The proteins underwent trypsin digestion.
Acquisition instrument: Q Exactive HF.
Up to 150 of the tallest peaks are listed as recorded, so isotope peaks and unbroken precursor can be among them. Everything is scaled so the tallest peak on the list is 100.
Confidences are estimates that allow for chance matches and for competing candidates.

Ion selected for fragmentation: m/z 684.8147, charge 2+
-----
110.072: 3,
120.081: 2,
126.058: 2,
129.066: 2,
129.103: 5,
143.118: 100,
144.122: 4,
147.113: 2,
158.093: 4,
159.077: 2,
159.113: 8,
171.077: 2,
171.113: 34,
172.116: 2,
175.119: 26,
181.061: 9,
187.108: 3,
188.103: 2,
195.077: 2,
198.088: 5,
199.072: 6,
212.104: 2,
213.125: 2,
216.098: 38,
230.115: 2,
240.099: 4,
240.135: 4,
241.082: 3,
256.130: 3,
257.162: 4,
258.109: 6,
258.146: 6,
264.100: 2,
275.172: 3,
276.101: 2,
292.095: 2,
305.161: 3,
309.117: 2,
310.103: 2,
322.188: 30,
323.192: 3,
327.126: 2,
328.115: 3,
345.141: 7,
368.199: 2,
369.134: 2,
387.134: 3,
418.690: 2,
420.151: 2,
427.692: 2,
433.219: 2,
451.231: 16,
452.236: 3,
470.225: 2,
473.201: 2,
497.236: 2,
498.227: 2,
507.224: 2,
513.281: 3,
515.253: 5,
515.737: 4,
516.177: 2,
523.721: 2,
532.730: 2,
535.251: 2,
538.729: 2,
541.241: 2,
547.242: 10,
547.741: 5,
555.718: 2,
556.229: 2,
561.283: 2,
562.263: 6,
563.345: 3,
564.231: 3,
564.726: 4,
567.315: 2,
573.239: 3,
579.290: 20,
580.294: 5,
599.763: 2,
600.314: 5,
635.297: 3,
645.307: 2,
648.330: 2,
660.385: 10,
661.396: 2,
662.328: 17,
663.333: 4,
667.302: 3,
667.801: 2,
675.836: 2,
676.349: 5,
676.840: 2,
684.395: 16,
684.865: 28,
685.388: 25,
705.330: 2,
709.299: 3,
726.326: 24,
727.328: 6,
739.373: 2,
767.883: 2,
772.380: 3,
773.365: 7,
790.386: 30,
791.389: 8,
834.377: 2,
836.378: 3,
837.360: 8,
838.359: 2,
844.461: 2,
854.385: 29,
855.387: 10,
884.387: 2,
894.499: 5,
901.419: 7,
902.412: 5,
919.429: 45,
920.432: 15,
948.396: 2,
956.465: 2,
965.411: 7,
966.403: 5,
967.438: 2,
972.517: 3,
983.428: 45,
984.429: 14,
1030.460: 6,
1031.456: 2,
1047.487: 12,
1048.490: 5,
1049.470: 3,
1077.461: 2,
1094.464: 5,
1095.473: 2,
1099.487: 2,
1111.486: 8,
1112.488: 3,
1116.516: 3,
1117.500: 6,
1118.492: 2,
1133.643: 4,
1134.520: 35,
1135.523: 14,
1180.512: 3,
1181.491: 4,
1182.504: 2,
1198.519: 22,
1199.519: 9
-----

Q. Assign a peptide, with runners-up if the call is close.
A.
#1 GISQEQM[Oxidation]QEFR (99%)

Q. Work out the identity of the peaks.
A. 120.081 Imm-F, 143.118 a2, 144.122 a2 M+1, 158.093 y1-NH3, 171.113 b2, 172.116 b2 M+1, 175.119 y1, 188.103 internal SQ-CO, 198.088 internal SQ-H2O, 216.098 internal SQ, 230.115 internal QE-CO, 240.099 internal QE-H2O, 240.135 b3-H2O, 258.109 internal QE, 258.146 b3, 276.101 internal QM[Oxidation], 305.161 y2-NH3, 322.188 y2, 323.192 y2 M+1, 345.141 internal SQE, 418.690 y6-H2O^2, 427.692 y6^2, 433.219 y3-H2O, 451.231 y3, 452.236 y3 M+1, 473.201 internal SQEQ, 497.236 b5-H2O, 547.242 y8-H2O^2, 547.741 y8-H2O^2 M+1, 561.283 y4-H2O, 562.263 y4-NH3, 579.290 y4, 580.294 y4 M+1, 599.763 y9^2, 662.328 y5-CH4SO, 663.333 y5-CH4SO M+1, 709.299 y5-NH3, 726.326 y5, 727.328 y5 M+1, 790.386 y6-CH4SO, 791.389 y6-CH4SO M+1, 836.378 y6-H2O, 837.360 y6-NH3, 838.359 y6-NH3 M+1, 854.385 y6, 855.387 y6 M+1, 919.429 y7-CH4SO, 920.432 y7-CH4SO M+1, 965.411 y7-H2O, 966.403 y7-NH3, 983.428 y7, 984.429 y7 M+1, 1047.487 y8-CH4SO, 1048.490 y8-CH4SO M+1, 1094.464 y8-NH3, 1095.473 y8-NH3 M+1, 1111.486 y8, 1112.488 y8 M+1, 1134.520 y9-CH4SO, 1135.523 y9-CH4SO M+1, 1180.512 y9-H2O, 1181.491 y9-NH3, 1182.504 y9-NH3 M+1, 1198.519 y9, 1199.519 y9 M+1

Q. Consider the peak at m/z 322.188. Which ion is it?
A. m/z 322.188: y2, the last 2 residues (FR), charge 1+.

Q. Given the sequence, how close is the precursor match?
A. The theoretical m/z is 684.8143, which gives an error of +0.6 ppm.

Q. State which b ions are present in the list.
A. b2 and b3.